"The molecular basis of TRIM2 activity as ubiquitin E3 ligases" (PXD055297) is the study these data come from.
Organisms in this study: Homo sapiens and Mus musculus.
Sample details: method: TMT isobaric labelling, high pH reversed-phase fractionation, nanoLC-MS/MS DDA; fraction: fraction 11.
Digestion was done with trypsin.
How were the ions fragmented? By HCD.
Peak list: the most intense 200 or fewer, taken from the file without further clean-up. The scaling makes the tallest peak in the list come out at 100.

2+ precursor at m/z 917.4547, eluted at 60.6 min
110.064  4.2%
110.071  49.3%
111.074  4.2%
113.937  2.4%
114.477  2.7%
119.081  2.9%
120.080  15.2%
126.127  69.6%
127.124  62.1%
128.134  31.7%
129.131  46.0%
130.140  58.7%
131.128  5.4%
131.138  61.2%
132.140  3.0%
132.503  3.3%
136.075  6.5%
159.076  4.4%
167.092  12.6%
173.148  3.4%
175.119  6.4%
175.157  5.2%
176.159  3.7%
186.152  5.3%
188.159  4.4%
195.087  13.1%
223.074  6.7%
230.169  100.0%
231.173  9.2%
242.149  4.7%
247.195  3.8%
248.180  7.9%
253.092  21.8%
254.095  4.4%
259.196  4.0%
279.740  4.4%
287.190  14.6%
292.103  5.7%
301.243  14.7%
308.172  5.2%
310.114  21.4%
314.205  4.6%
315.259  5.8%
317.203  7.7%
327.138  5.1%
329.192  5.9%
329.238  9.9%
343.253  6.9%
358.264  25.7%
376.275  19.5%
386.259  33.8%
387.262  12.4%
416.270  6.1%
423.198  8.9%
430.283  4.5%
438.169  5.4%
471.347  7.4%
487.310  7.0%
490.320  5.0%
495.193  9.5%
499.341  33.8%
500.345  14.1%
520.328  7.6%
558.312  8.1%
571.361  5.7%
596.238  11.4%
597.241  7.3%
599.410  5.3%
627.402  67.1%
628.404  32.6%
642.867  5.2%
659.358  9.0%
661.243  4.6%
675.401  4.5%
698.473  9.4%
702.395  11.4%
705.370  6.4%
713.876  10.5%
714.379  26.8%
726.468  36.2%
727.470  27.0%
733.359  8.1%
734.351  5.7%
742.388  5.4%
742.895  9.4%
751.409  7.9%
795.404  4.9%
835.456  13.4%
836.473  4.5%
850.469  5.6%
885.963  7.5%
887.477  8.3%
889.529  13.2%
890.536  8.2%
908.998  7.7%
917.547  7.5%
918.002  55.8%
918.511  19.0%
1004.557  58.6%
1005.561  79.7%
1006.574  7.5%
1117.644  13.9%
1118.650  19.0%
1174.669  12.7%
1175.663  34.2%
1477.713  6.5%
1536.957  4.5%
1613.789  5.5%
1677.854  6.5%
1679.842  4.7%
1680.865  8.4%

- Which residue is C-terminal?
  M (methionine).

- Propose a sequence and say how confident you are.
  [TMT6plex]-GVIQVYDLGHDGQGM[Oxidation]
Est. probability: 99%
Next best: nothing close

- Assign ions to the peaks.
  [(230.169, "cleaved tag"), (126.127, "reporter"), (627.402, "b4+"), (127.124, "reporter"), (131.138, "reporter"), (130.140, "reporter"), (1004.557, "b7+"), (110.071, "immonium H"), (129.131, "reporter"), (726.468, "b5+"), (499.341, "b3+"), (386.259, "b2+"), (628.404, "b4+ 13C"), (128.134, "reporter"), (727.470, "b5+ 13C"), (358.264, "a2+"), (310.114, "internal GHD"), (1118.650, "b8+ 13C"), (287.190, "b1+"), (500.345, "b3+ 13C"), (1117.644, "b8+"), (889.529, "b6+"), (1174.669, "b9+"), (387.262, "b2+ 13C"), (596.238, "y6-CH4SO+"), (713.876, "b11++"), (698.473, "a5+"), (742.895, "b12++ 13C"), (231.173, "cleaved tag 13C"), (423.198, "internal DLGH"), (890.536, "b6+ 13C"), (471.347, "a3+"), (597.241, "y6-CH4SO+ 13C"), (223.074, "y2+"), (136.075, "immonium Y"), (705.370, "b11-NH3++"), (742.388, "b12++"), (438.169, "internal HDGQ"), (599.410, "a4+"), (308.172, "internal LGH"), (159.076, "y2-CH4SO+"), (111.074, "immonium H 13C"), (259.196, "a1+"), (132.140, "reporter 13C")]